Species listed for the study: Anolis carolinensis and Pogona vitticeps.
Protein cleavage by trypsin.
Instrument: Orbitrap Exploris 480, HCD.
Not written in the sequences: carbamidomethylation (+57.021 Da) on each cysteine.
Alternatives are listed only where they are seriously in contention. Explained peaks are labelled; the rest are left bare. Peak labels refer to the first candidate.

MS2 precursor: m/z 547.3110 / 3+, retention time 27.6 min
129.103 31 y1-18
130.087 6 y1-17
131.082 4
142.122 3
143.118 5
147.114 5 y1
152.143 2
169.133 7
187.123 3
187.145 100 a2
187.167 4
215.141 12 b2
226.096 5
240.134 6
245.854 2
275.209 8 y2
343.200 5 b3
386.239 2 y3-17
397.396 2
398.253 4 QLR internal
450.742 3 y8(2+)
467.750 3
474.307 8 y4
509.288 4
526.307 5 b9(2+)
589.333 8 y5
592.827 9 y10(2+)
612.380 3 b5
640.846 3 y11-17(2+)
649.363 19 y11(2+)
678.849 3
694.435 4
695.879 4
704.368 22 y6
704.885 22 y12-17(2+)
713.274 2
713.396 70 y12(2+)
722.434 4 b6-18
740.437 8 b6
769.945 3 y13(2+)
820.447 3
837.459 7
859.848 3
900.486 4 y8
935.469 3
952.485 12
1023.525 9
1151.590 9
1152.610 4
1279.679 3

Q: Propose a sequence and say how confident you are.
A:
1. TIQLRQPVDDAQKK [confident, 99%]